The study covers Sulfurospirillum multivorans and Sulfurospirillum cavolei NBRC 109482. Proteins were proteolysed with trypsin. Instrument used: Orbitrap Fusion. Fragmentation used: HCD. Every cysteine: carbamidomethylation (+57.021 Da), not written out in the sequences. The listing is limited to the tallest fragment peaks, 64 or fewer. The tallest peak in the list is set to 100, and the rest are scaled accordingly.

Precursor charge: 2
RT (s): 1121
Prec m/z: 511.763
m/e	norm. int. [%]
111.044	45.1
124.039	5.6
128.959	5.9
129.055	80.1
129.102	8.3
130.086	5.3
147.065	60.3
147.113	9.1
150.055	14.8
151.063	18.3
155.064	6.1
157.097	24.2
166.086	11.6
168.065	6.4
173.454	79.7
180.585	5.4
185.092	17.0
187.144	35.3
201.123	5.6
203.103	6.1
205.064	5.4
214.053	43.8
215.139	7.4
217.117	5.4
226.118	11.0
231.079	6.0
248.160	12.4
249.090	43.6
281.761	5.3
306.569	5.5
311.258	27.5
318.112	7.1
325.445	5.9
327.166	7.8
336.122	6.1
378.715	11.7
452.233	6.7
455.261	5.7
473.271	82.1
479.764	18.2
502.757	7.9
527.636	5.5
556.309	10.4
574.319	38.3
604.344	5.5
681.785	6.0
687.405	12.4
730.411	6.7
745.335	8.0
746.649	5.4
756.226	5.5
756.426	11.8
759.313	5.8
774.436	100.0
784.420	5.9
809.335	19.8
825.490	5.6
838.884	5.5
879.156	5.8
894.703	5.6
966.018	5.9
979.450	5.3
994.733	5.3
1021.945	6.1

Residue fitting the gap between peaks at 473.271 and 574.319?
The difference is 101.048, which corresponds to threonine (T), residue mass 101.048.

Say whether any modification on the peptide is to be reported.
Yes, the following: oxidation on M2.

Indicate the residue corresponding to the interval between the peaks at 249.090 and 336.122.
The difference is 87.032, which corresponds to serine (S), residue mass 87.032.

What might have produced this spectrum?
{"TM[Oxidation]SITPQTK": 0.99}

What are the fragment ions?
129.102 y1-18 | 130.086 y1-17 | 147.113 y1 | 185.092 b2-64 | 231.079 b2-18 | 248.160 y2 | 249.090 b2 | 318.112 b3-18 | 327.166 int TPQ | 336.122 b3 | 378.715 y7-18(2+) | 452.233 y8-18(2+) | 455.261 y4-18 | 473.271 y4 | 479.764 prec-64(2+) | 502.757 prec-18(2+) | 556.309 y5-18 | 574.319 y5 | 687.405 y6 | 756.426 y7-18 | 774.436 y7

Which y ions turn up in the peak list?
y1, y2, y4, y5, y6 and y7.

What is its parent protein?
Periplasmic protein (SMUL_3039, A0AA86DZD8, Sulfurospirillum multivorans), residues 39 to 47.

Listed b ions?
b2 and b3.

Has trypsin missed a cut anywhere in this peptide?
None were missed.